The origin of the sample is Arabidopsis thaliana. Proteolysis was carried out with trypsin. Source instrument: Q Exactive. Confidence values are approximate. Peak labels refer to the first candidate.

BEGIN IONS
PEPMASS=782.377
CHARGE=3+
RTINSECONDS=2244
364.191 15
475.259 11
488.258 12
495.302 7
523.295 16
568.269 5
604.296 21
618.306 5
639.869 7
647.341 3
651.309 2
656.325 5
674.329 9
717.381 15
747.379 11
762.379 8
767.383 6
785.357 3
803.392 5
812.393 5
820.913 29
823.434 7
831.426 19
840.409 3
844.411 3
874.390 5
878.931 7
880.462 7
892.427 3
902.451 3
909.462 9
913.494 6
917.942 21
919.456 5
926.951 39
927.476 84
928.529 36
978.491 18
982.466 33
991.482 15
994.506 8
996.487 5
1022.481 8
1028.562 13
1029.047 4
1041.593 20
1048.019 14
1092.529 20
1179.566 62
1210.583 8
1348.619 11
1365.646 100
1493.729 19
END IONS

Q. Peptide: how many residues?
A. Length: 19 residues.

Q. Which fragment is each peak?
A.
| m/z | ion |
|---|---|
| 475.259 | y4 |
| 604.296 | y5 |
| 717.381 | y6 |
| 831.426 | y7 |
| 978.491 | y8 |
| 1092.529 | y9 |
| 1179.566 | y10 |
| 1365.646 | y11 |
| 1493.729 | y12 |
| 747.379 | y12++ |
| 820.913 | y13++ |
| 926.951 | y15++ |
| 991.482 | y16++ |
| 1048.019 | y17++ |
| 364.191 | b3 |
| 1348.619 | y11-NH3 |
| 674.329 | y11-H2O++ |
| 812.393 | y13-NH3++ |
| 917.942 | y15-H2O++ |
| 982.466 | y16-H2O++ |

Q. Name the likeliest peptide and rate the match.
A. SYIEPDFKWSNFNLEEQAK (confident, 99%)

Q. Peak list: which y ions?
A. y4, y5, y6, y7, y8, y9, y10, y11, y12, y13, y15, y16 and y17.

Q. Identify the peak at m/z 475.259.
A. The ion y4 gives the peak at m/z 475.259; it corresponds to the last 4 residues (EQAK), charge 1+.

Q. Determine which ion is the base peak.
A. The annotation at m/z 1365.646 is y11, which stands for the last 11 residues (WSNFNLEEQAK), charge 1+.

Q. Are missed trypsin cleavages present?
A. The missed-cleavage count is 1, with no cut after K8.